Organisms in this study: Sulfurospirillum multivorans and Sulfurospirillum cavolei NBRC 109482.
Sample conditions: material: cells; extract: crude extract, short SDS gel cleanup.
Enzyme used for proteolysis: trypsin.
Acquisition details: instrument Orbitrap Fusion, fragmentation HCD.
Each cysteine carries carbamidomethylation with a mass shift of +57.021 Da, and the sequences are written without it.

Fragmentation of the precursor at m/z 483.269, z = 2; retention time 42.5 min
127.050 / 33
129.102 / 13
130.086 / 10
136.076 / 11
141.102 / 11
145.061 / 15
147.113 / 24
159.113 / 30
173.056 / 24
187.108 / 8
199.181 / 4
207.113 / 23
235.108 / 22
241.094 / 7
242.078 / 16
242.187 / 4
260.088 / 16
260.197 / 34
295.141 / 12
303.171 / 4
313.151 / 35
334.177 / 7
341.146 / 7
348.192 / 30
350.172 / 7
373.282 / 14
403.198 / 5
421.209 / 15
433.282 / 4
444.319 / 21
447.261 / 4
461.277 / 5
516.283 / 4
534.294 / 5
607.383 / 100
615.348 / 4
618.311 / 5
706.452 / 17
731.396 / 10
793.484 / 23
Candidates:
  GDSVYAIIK (prob. 0.99)
Formula: C44H72N10O14 | Monoisotopic mass: 964.5229 Da | Share of listed intensity explained: 78% | Cleavages seen: 7 of 8 | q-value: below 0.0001 | From protein: Molybdenum-pterin binding protein (SMUL_2224, A0AA86APM4) | Protein's organism: Sulfurospirillum multivorans | Stretches of unproven order: G1-D2
Annotation: 129.102 y1-H2O+, 130.086 y1-NH3+, 136.076 imm(Y), 145.061 a2+, 147.113 y1+, 159.113 int(SV-CO), 173.056 b2+, 187.108 int(SV), 207.113 int(YA-CO), 235.108 int(YA), 242.078 b3-H2O+, 242.187 y2-H2O+, 260.088 b3+, 260.197 y2+, 334.177 int(VYA), 341.146 b4-H2O+, 348.192 int(YAI), 350.172 int(SVY), 373.282 y3+, 421.209 int(SVYA), 444.319 y4+, 447.261 int(VYAI), 461.277 int(YAII), 607.383 y5+, 706.452 y6+, 793.484 y7+